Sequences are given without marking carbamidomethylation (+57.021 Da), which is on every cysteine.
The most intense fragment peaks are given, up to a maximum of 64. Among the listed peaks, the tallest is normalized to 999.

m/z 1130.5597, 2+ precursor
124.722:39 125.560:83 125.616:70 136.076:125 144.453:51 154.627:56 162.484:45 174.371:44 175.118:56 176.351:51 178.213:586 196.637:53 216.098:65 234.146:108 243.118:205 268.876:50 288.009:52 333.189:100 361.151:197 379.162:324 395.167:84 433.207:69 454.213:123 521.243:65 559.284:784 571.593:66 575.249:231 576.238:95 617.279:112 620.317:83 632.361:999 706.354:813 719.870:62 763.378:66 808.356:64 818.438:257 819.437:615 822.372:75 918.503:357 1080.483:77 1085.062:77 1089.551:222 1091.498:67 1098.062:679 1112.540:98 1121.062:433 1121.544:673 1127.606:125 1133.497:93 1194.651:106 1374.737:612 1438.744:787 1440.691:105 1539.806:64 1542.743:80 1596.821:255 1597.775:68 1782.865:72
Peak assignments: 136.08 = immonium Y, 175.12 = y1, 216.10 = b2, 333.19 = y3, 361.15 = b3-H2O, 379.16 = b3, 521.24 = PM[Oxidation]YL internal, 559.28 = y5, 575.25 = b5-H2O, 576.24 = b5-NH3, 620.32 = PM[Oxidation]YLV internal, 706.35 = y6, 719.87 = y12++, 819.44 = y7, 822.37 = b8, 918.50 = y8, 1121.54 = parent-H2O++, 1194.65 = y10, 1374.74 = y12-CH4SO, 1438.74 = y12, 1539.81 = y13, 1596.82 = y14, 1782.87 = y16
ID: QSYVDAGTPM[Oxidation]YLVIFPEGTR, probability 0.90
Formula: C102H154N24O32S
Precursor error: +7.4 ppm
Matched intensity: 55%
Bond coverage: 13 of 19
Neutral mass: 2259.105 Da
Order not fixed by the main ion series: Q1-S2, D5-A6, P9-M10, Y11-L12, P16-E17, G18-T19

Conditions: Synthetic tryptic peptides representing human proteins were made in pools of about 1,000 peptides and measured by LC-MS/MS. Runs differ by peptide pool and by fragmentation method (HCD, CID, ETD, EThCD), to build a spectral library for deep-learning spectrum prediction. Recorded for this sample: run type: standard; material: synthetic tryptic peptide pool. Acquisition: HCD on Orbitrap Fusion ETD. No biological sample was used; the peptides were synthesised.